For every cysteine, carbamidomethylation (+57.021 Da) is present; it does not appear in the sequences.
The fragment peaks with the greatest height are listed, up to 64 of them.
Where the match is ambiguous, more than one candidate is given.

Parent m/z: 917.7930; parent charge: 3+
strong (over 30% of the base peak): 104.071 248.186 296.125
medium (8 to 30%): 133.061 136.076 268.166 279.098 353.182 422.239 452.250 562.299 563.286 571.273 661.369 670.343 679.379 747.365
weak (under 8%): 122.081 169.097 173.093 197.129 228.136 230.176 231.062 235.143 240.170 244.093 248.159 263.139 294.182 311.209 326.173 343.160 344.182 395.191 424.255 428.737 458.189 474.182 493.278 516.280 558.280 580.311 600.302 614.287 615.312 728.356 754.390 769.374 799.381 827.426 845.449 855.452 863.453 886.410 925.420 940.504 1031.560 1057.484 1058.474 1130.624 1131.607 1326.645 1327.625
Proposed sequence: ITEVDPVTENEVPPVQASVPSPAVYN
Estimated confidence: 0.90
Not ruled out: nothing close
Mods: none | Calculated monoisotopic mass: 2750.3651 Da | Mass error: -2.9 ppm | Matched intensity: 37%
Peak identities: y1 = 133.06, y2 = 296.13, y3 = 395.19, y5 = 563.29, y7 = 747.37, b3 = 344.18, b5 = 558.28, b7 = 754.39, b8 = 855.45, b12 = 1326.65, y2-17 = 279.10, b2-18 = 197.13, b3-18 = 326.17, internal PAV = 268.17, internal VPP = 294.18, internal NEV = 343.16, internal PSPA = 353.18, internal PPVQ = 422.24, internal PSPAV = 452.25, internal TENE = 474.18, internal PPVQA = 493.28, internal PPVQAS = 580.31, internal PSPAVY = 615.31, imm. Y = 136.08

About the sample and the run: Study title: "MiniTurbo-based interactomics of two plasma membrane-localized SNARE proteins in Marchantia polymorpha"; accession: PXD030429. This sample is of Marchantia polymorpha origin. Cleavage enzyme: trypsin. Mass spectrometer: Q Exactive. Fragmentation method: HCD.